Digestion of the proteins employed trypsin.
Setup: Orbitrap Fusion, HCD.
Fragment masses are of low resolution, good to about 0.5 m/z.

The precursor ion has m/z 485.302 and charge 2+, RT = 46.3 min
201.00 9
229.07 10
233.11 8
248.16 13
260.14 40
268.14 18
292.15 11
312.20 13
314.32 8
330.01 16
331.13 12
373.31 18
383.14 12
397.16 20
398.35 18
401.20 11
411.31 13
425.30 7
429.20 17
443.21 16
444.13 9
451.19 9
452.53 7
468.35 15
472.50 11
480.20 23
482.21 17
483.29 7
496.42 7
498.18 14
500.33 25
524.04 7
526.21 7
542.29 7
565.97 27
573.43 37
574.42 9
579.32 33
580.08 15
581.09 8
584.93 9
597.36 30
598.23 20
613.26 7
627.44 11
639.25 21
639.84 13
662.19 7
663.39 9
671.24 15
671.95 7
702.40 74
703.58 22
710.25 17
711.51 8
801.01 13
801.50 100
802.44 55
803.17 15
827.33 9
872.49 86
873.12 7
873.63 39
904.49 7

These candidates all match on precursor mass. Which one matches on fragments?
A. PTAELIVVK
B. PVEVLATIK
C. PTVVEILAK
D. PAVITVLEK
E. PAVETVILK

Answer: E
Match counts for b and y ions: 1 for A, 4 for B, 8 for C, 7 for D and 13 for E.

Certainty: secure, 99%
Peak assignments: 260.14 y2 | 373.31 y3 | 573.43 y5 | 702.40 y6 | 801.50 y7 | 401.20 y7^2 | 872.49 y8 | 268.14 b3 | 397.16 b4 | 498.18 b5 | 597.36 b6 | 480.20 b5-H2O | 579.32 b6-H2O | 574.42 y5 iso1 | 703.58 y6 iso1 | 802.44 y7 iso1